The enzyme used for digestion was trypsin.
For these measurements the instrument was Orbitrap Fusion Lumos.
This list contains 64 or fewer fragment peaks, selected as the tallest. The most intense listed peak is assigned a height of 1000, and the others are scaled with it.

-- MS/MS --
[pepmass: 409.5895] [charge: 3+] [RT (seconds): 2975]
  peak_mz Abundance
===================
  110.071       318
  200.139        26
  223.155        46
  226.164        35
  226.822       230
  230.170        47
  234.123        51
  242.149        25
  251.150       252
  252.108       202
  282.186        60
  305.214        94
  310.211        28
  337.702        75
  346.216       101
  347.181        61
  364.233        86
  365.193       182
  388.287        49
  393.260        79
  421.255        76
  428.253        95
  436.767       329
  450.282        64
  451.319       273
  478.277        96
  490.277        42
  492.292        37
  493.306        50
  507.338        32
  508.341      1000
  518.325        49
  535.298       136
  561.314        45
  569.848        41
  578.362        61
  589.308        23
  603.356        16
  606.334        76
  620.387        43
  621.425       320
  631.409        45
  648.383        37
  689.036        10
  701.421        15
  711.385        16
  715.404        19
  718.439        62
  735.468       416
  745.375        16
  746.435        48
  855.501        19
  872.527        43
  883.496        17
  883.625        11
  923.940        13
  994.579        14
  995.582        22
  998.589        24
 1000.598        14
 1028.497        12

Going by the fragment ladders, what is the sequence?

Taking the precursor at m/z 409.5895 with its charge of 3+, we get a neutral mass of 1225.747 Da.

We read the y series from the C-terminus, starting from water plus a proton (19.018):
y1 451.319: +432.301 = K(+304.21)
y2 508.341: +57.022 = G
y3 621.425: +113.084 = L/I
y4 735.468: +114.043 = N
y5 872.527: +137.059 = H
How far from the last y ion to MH+? 354.23 = residues left unassigned

b ladder (N-terminus first), start = proton (1.007):
b? 242.149: +241.142 = a gap that could be L/I + Q
b? 492.292: +250.143 = a gap that could be H + L/I
b? 606.334: +114.042 = N
Last b ion to whole peptide (MH+, less water): 602.41 = residues left unassigned

Across the two ladders, b 242.149 to the complement of y 872.527: 113.09 = L/I

Putting the steps together: [gap 241.142]LHNLGK[TMTpro]. This is not a full sequence. Leu and Ile weigh the same, so both are written L.

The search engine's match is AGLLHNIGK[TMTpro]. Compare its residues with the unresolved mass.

AGL accounts for the 241.142 gap (calc. 241.143).
The whole peptide comes to 1225.747 Da, against 1225.747 measured.

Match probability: 99%
Peak assignments:
y2+ 508.341
y4+ 735.468
y5++ 436.767
y3+ 621.425
imm. H 110.071
y1+ 451.319
internal LH 251.150
internal HN 252.108
internal LHN 365.193
internal LLHN 478.277
y5-NH3++ 428.253
intact tag 305.214
internal LLH 364.233
internal GLLH 421.255
b6+ 606.334
y4-NH3+ 718.439
y8++ 578.362
y6++ 493.306
internal LH-CO 223.155
y5+ 872.527
y8-NH3++ 569.848
b5+ 492.292
y1++ 226.164
b3+ 242.149
b6-NH3+ 589.308
y5-NH3+ 855.501